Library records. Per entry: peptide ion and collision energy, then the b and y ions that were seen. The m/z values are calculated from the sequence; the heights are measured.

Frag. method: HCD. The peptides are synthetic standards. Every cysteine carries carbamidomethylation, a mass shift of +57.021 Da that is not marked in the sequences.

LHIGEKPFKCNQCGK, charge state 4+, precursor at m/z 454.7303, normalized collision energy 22
522.590 999 = y13(3+)
569.760 615 = y9(2+)
568.277 535 = y14(3+)
251.150 386 = b2
380.176 332 = y9(3+)
484.896 231 = y12(3+)
550.298 148 = b5
726.840 96 = y12(2+)
364.234 89 = b3
521.234 65 = y8(2+)
633.808 59 = y10(2+)
678.393 56 = b6
364.165 44 = y3
147.113 34 = y1
339.700 31 = b6(2+)
442.233 29 = b11(3+)
447.700 27 = y7(2+)
422.874 27 = y10(3+)
421.256 25 = b4
766.297 24 = y6
204.134 22 = y2
492.223 21 = y4
461.761 15 = b8(2+)
698.329 12 = y11(2+)
388.227 12 = b7(2+)
557.269 12 = b14(3+)
894.392 10 = y7
783.382 10 = y13(2+)
383.652 10 = y6(2+)

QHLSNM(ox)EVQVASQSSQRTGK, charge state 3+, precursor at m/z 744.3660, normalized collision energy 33
978.496 999 = y9
1049.533 984 = y10
763.406 644 = y7
926.945 439 = y17(2+)
1148.602 422 = y11
891.464 370 = y8
983.487 355 = y18(2+)
1276.660 309 = y12
676.374 290 = y6
489.752 236 = y9(2+)
856.362 221 = b7
955.430 211 = b8
266.125 210 = b2
379.209 182 = b3
542.248 178 = b9(2+)
525.270 178 = y10(2+)
428.685 177 = b7(2+)
478.219 161 = b8(2+)
727.319 117 = b6
1083.489 110 = b9
461.283 103 = y4
638.834 102 = y12(2+)
589.342 102 = y5
883.429 97 = y16(2+)
574.805 95 = y11(2+)
688.368 79 = y13(2+)
826.407 73 = y15(2+)
591.782 71 = b10(2+)
364.163 66 = b6(2+)
382.206 63 = y7(2+)
147.113 58 = y1
305.182 55 = y3
752.889 55 = y14(2+)
204.134 50 = y2
1182.557 25 = b10
1375.729 21 = y13
580.284 17 = b5
627.301 17 = b11(2+)
466.241 16 = b4

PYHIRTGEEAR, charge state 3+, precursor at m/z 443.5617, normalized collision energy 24
534.781 999 = y9(2+)
616.313 544 = y10(2+)
466.251 231 = y8(2+)
261.123 97 = b2
246.156 82 = y2
542.265 56 = b9(2+)
409.709 45 = y7(2+)
398.182 44 = b3
662.310 18 = y6
175.119 14 = y1
334.187 14 = b5(2+)
477.743 13 = b8(2+)
561.263 12 = y5
413.222 11 = b7(2+)
577.783 8 = b10(2+)
375.199 7 = y3

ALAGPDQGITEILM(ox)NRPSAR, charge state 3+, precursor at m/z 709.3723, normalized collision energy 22
971.494 999 = y18(2+)
935.976 843 = y17(2+)
907.465 687 = y16(2+)
185.128 313 = b2
737.396 204 = y13(2+)
256.166 156 = b3
313.187 111 = b4
652.343 110 = y11(2+)
801.425 96 = y14(2+)
858.939 49 = y15(2+)
653.325 35 = b7
601.819 16 = y10(2+)

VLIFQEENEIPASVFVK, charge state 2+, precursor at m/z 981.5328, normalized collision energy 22
747.440 999 = y7
1215.626 335 = b10
393.250 236 = y3
1102.542 192 = b9
860.524 170 = y8
818.914 144 = y14(2+)
1361.695 143 = y12
213.160 130 = b2
326.244 127 = b3
1232.652 123 = y11
601.371 89 = b5
859.456 83 = b7
730.413 82 = b6
1489.753 69 = y13
989.567 68 = y9
875.457 63 = y15(2+)
1636.822 60 = y14
579.350 59 = y5
473.312 57 = b4
246.181 53 = y2
492.318 49 = y4
147.113 35 = y1
745.380 34 = y13(2+)
650.387 19 = y6
1569.816 19 = b14
1383.715 12 = b12
1470.747 7 = b13
931.999 7 = y16(2+)
1815.953 6 = b16
1749.906 6 = y15
1716.884 5 = b15

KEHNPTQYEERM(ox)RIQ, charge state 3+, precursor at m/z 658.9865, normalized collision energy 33
733.856 999 = y11(2+)
790.878 750 = y12(2+)
147.076 640 = y1
859.407 415 = y13(2+)
395.204 234 = b3
923.929 220 = y14(2+)
424.724 188 = y6(2+)
258.145 164 = b2
509.247 151 = b4
360.203 60 = y5(2+)
260.160 47 = y2
416.262 42 = y3
858.400 41 = b13(2+)
563.297 41 = y4
418.206 37 = b7(2+)
685.330 36 = y10(2+)

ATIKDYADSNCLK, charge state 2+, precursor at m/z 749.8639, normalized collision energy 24
1085.457 999 = y9
607.280 585 = y10(2+)
663.822 520 = y11(2+)
970.430 405 = y8
621.302 381 = y5
529.298 326 = b5
1213.552 326 = y10
736.329 253 = y6
807.367 249 = y7
878.425 217 = b8
692.361 174 = b6
260.197 126 = y2
147.113 118 = y1
714.345 104 = y12(2+)
620.269 91 = b11(2+)
1352.615 81 = b12
420.228 77 = y3
763.398 74 = b7
1239.531 69 = b11
1079.500 53 = b10
173.092 41 = b2

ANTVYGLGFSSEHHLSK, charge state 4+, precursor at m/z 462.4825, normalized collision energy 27
564.775 999 = y10(2+)
462.730 839 = y8(2+)
536.265 213 = y9(2+)
731.360 204 = y13(2+)
649.828 193 = y12(2+)
419.214 142 = y7(2+)
234.145 128 = y2
924.453 127 = y8
606.288 119 = b6
147.113 107 = y1
186.087 106 = b2
484.288 75 = y4
287.135 68 = b3
347.229 59 = y3
837.421 58 = y7
386.203 57 = b4
357.845 52 = y9(3+)
376.853 42 = y10(3+)
750.389 39 = y6
414.547 31 = y11(3+)
487.909 27 = y13(3+)
311.177 26 = y5(2+)
375.698 23 = y6(2+)
780.894 23 = y14(2+)
719.372 17 = b7
776.394 14 = b8
1128.543 11 = y10
308.823 10 = y8(3+)

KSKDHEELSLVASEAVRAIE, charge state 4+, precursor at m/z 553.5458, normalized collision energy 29
584.304 999 = b10(2+)
633.838 802 = b11(2+)
658.388 588 = y6
669.357 486 = b12(2+)
148.060 435 = y1
587.351 394 = y5
575.300 336 = b16(3+)
527.762 239 = b9(2+)
874.463 195 = y8
787.431 186 = y7
679.388 182 = y13(2+)
488.283 158 = y4
651.013 156 = b18(3+)
627.334 153 = b17(3+)
712.873 150 = b13(2+)
777.394 107 = b14(2+)
976.016 93 = b18(2+)
484.246 83 = b8(2+)
945.500 82 = y9
261.145 59 = y2
812.912 43 = b15(2+)
437.735 41 = y8(2+)
475.584 28 = b13(3+)
446.574 23 = b12(3+)
427.704 23 = b7(2+)
1167.600 22 = b10
329.698 21 = y6(2+)
422.894 16 = b11(3+)
294.179 16 = y5(2+)
596.315 16 = b5
967.484 15 = b8
459.256 14 = b4
363.182 14 = b6(2+)
394.219 13 = y7(2+)
1054.516 12 = b9
725.358 12 = b6
854.400 11 = b7
473.254 10 = y9(2+)
332.182 7 = y3

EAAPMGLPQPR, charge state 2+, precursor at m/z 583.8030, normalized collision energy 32
448.245 999 = y8(2+)
497.283 829 = y4
667.389 675 = y6
895.482 659 = y8
798.429 310 = y7
201.087 274 = b2
483.763 107 = y9(2+)
272.172 89 = y2
610.367 78 = y5
272.124 68 = b3
966.519 65 = y9
175.119 30 = y1
369.177 11 = b4
399.718 10 = y7(2+)

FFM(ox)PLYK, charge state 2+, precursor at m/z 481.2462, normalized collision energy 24
667.348 999 = y5
520.313 599 = y4
814.417 445 = y6
295.144 232 = b2
407.712 191 = y6(2+)
442.180 163 = b3
310.176 115 = y2
147.113 95 = y1
652.316 44 = b5
423.260 35 = y3
334.178 29 = y5(2+)
539.232 13 = b4

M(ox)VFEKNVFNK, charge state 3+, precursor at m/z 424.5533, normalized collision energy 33
408.224 999 = y3
261.156 697 = y2
147.113 617 = y1
507.293 402 = y4
621.336 343 = y5
513.274 201 = y8(2+)
749.430 190 = y6
394.180 132 = b3
247.111 108 = b2
878.473 94 = y7
375.219 85 = y6(2+)
765.360 60 = b6
439.740 36 = y7(2+)
562.809 33 = y9(2+)
523.222 30 = b4
254.150 26 = y4(2+)
311.171 20 = y5(2+)

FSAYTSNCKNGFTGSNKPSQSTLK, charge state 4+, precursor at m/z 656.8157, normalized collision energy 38
760.420 999 = y7
235.108 373 = b2
147.113 232 = y1
888.515 117 = y8
663.367 112 = y6
1247.659 96 = y12
361.245 91 = y3
1028.000 79 = y19(2+)
783.400 78 = y15(2+)
260.197 77 = y2
984.484 65 = y18(2+)
1451.749 65 = y14
1078.524 63 = y20(2+)
1146.611 63 = y11
448.277 59 = y4
719.352 52 = y20(3+)
847.447 49 = y16(2+)
624.333 48 = y12(2+)
1565.792 47 = y15